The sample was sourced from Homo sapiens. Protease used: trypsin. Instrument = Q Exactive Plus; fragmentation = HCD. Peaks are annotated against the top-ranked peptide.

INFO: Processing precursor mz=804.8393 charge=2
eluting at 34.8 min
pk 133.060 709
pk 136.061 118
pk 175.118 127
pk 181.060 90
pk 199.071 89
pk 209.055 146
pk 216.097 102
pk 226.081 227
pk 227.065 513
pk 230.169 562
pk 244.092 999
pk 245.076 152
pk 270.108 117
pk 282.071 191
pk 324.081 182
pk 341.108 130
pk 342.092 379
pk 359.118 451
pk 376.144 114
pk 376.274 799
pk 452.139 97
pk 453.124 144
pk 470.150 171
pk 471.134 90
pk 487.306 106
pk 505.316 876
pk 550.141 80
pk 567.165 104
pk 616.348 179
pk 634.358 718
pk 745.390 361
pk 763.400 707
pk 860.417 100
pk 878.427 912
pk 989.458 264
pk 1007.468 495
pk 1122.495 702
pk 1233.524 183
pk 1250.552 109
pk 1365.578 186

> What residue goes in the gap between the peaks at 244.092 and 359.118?
The match is aspartate (D): gap 115.026, residue mass 115.027.

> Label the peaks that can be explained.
{"376.274": "y1", "505.316": "y2", "634.358": "y3", "763.400": "y4", "878.427": "y5", "1007.468": "y6", "1122.495": "y7", "1250.552": "y8", "1365.578": "y9", "244.092": "b2", "359.118": "b3", "487.306": "y2-H2O", "616.348": "y3-H2O", "745.390": "y4-H2O", "860.417": "y5-H2O", "989.458": "y6-H2O", "1233.524": "y8-NH3", "226.081": "b2-H2O", "227.065": "b2-NH3", "341.108": "b3-H2O", "342.092": "b3-NH3", "470.150": "b4-NH3", "216.097": "a2", "245.076": "DE internal", "230.169": "cleaved tag"}

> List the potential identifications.
- DQDQDEDEEEK(tmt)	confident, 99%

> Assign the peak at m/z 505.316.
For m/z 505.316, the assignment is y2: the last 2 residues (EK), charge 1+.